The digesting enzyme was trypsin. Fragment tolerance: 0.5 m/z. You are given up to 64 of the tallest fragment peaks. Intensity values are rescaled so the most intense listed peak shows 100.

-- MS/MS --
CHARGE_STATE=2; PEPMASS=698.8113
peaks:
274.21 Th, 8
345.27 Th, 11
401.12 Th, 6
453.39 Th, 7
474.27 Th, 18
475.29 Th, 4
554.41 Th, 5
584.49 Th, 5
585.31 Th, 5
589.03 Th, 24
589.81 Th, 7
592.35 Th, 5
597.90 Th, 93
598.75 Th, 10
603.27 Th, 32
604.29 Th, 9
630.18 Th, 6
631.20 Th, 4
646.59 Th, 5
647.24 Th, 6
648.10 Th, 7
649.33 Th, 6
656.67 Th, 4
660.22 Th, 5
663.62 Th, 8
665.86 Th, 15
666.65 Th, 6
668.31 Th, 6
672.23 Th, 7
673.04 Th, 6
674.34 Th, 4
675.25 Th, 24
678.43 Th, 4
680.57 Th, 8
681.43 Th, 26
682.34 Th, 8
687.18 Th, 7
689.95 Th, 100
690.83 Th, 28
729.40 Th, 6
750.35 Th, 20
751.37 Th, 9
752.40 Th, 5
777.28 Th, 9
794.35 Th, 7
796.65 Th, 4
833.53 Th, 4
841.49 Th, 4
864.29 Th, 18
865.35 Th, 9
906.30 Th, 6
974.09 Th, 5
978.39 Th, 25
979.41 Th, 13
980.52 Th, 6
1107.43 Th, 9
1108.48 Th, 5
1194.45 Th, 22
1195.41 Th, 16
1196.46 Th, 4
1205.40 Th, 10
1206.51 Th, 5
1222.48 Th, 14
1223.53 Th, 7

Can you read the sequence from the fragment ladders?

Precursor m/z = 698.8113, charge = 2+, neutral mass = 1395.608 Da.

y ions, from the C-terminus, starting at water plus a proton (19.018):
y2 274.21: +255.19 = a gap that fits R + V (order open)
y3 345.27: +71.06 = A
y4 474.27: +129.00 = E
y5 603.27: +129.00 = E
y6 750.35: +147.08 = F
y7 864.29: +113.94 = N
y8 978.39: +114.10 = N
y9 1107.43: +129.04 = E
y10 1194.45: +87.02 = S
What remains between the final y ion and the whole peptide (MH+)? 202.17 = a gap that fits A + M, or D + S, or T + T (order open)

b ladder, read from the N-terminal end, beginning with a proton (1.007):
b? 647.24: +646.23 = an unread stretch
b? 794.35: +147.11 = F
b? 1222.48: +428.13 = an unread stretch
Last b ion to whole peptide (MH+, less water): 156.12 = R

b 1222.48 plus y 274.21 differs from the neutral mass plus two protons by 99.07 = V

What the steps support is [gap 202.17]SENNFEEAVR; they leave the rest open.

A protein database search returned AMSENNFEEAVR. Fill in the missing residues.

202.17: AM, 202.078 by calculation
Its calculated mass is 1395.609 Da, and the precursor gives 1395.608.

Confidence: almost certain
Ions assigned: y2 = 274.21 | y3 = 345.27 | b4-H2O = 401.12 | y4 = 474.27 | y4 isotope = 475.29 | y9 2+ = 554.41 | y5-H2O = 585.31 | y10 2+ = 597.90 | y5 = 603.27 | y5 isotope = 604.29 | b6-NH3 = 630.18 | b6 = 647.24 | prec-H2O 2+ = 689.95 | y6 = 750.35 | y6 isotope = 751.37 | b7-NH3 = 777.28 | b7 = 794.35 | y7 = 864.29 | y7 isotope = 865.35 | b8-NH3 = 906.30 | y8 = 978.39 | y8 isotope = 979.41 | y9 = 1107.43 | y9 isotope = 1108.48 | y10 = 1194.45 | y10 isotope = 1195.41 | b11-NH3 = 1205.40 | b11-NH3 isotope = 1206.51 | b11 = 1222.48 | b11 isotope = 1223.53